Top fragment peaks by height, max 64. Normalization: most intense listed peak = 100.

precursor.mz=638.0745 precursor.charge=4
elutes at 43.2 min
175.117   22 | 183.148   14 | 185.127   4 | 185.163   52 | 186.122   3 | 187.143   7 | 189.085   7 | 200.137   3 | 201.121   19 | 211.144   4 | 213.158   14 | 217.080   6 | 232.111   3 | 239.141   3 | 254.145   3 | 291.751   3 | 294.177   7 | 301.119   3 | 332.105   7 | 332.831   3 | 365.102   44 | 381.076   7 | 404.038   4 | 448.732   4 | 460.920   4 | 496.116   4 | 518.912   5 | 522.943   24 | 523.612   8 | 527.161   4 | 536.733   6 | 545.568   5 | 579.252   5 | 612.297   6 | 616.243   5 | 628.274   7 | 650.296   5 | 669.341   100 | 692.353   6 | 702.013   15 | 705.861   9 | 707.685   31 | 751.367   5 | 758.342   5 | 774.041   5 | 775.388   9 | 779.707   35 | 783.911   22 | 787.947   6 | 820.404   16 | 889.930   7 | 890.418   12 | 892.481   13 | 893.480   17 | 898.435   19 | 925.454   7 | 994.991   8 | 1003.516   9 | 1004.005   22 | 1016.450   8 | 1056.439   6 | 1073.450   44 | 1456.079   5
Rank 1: LVSEDPINDGEWHRVTALREGR
ID confidence: 90%
Elemental formula: C109H173N35O36 | Theoretical neutral mass: 2548.2782 Da | Matched intensity: 54% | Bonds covered: 7 of 21 | From protein: Basement membrane-specific heparan sulfate proteoglycan core protein (HSPG2, P98160) | Location: 4282-4303 | Protein's organism: Homo sapiens | Order not shown by the fragments: L1-V2, S3-E4, P6-I7, N8-D9, G10-E11, W12-G21
Labelled peaks: 175.117 is y1+, 460.920 is y11+++, 783.911 is y13++, 522.943 is y13+++, 898.435 is y15++, 1003.516 is y17++, 669.341 is y17+++, 707.685 is y18+++, 779.707 is y20+++, 213.158 is b2+, 775.388 is y13-NH3++, 889.930 is y15-NH3++, 994.991 is y17-NH3++, 185.163 is a2+, 183.148 is internal-PI-CO, 185.127 is internal-AL, 189.085 is internal-SE-CO, 201.121 is internal-VT, 211.144 is internal-PI, 217.080 is internal-SE, 332.105 is internal-SED

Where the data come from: Sample origin: Homo sapiens. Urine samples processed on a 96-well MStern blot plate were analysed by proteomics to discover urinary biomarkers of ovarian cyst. Urine proteins processed on an MStern blot membrane plate, digested, analysed by LC-MS/MS on a Q Exactive with a 75 min gradient in DDA mode, 4 ul injection. The sample: material: urine; method: MStern blot, Q Exactive, 75 min gradient, DDA. The peptides come from proteins digested with trypsin. The technique used to fragment the peptides was HCD.